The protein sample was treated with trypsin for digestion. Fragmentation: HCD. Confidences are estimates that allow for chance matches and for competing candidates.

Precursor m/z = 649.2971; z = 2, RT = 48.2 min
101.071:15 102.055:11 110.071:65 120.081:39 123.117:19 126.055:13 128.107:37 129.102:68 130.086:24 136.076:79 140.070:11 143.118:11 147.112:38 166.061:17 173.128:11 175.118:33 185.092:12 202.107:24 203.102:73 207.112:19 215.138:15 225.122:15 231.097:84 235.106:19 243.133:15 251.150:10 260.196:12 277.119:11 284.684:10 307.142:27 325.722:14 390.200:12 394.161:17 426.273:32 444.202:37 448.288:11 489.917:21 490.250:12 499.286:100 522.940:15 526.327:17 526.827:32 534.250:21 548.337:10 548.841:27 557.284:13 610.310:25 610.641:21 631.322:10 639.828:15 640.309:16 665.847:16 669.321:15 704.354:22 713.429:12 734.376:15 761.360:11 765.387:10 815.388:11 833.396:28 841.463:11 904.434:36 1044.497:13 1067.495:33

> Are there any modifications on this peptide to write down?
Yes, the following: carbamidomethylation on C9.

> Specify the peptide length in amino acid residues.
A total of 10 residues.

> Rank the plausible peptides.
{"TEYAEFLHC[+57.0215]K": "99%"}

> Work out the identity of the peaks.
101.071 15 ?
102.055 11 Imm-E
110.071 65 Imm-H
120.081 39 Imm-F
123.117 19 ?
126.055 13 ?
128.107 37 ?
129.102 68 y1-H2O
130.086 24 y1-NH3
136.076 79 Imm-Y
140.070 11 ?
143.118 11 ?
147.112 38 y1
166.061 17 ?
173.128 11 ?
175.118 33 ?
185.092 12 ?
202.107 24 ?
203.102 73 a2
207.112 19 int YA-CO
215.138 15 ?
225.122 15 ?
231.097 84 b2
235.106 19 int YA
243.133 15 ?
251.150 10 int LH
260.196 12 ?
277.119 11 int EF
284.684 10 ?
307.142 27 y2
325.722 14 ?
390.200 12 int EFL
394.161 17 b3
426.273 32 ?
444.202 37 y3
448.288 11 ?
489.917 21 ?
490.250 12 ?
499.286 100 ?
522.940 15 ?
526.327 17 ?
526.827 32 ?
534.250 21 y8²⁺
548.337 10 ?
548.841 27 ?
557.284 13 y4
610.310 25 ?
610.641 21 ?
631.322 10 ?
639.828 15 ?
640.309 16 ?
665.847 16 ?
669.321 15 ?
704.354 22 y5
713.429 12 ?
734.376 15 ?
761.360 11 ?
765.387 10 ?
815.388 11 y6-H2O
833.396 28 y6
841.463 11 ?
904.434 36 y7
1044.497 13 ?
1067.495 33 y8

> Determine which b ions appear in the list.
b2 and b3.

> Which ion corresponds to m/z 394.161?
It is b3 at m/z 394.161: the first 3 residues (TEY), charge 1+.

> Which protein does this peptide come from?
Dynamin-1 (Dnm1, P39053), residues 78 to 87 (shared; other genes: 1).